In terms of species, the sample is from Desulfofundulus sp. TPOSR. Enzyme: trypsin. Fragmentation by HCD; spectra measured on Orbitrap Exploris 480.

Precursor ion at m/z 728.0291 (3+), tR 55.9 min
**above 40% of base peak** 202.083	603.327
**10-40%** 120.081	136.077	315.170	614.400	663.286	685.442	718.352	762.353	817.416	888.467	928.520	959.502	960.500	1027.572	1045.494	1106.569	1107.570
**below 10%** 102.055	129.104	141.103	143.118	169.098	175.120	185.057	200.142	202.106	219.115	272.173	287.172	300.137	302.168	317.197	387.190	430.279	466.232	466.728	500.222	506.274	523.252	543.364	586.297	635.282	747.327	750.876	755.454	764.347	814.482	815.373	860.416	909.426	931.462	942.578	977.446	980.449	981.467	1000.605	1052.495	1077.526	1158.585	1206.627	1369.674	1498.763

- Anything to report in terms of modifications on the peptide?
  No, none.

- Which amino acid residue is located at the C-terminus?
  The residue is arginine (R).

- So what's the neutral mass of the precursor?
  The value is 2181.065 Da, the product of (m/z − 1.00728) and 3.

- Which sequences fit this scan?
  SNIPAMAEYVFAAVDPSFPR
Certainty: 0.99

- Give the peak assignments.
  102.055  Imm-E
120.081  Imm-F
136.077  Imm-Y
141.103  internal PA-CO
169.098  internal PA
175.120  y1
185.057  b2-NH3
202.083  b2
219.115  internal FA
272.173  y2
287.172  a3
300.137  internal PAM
302.168  y5 2+
315.170  b3
466.232  b5-NH3
500.222  internal PAMAE
506.274  y4
586.297  y5-NH3
603.327  y5
663.286  internal PAMAEY
718.352  y6
817.416  y7
888.467  y8
959.502  y9
977.446  b9
1106.569  y10
1107.570  y10 13C

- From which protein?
  Aconitase (SAMN02745219_01632, A0A1M6G4Z4, Desulfofundulus thermosubterraneus), residues 494 to 513.

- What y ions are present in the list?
  y1, y2, y4, y5, y6, y7, y8, y9 and y10.

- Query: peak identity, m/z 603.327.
  That peak, m/z 603.327, is y5: the last 5 residues (PSFPR), charge 1+.

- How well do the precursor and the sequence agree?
  By calculation the m/z is 728.0261, which means an error of +4.1 ppm.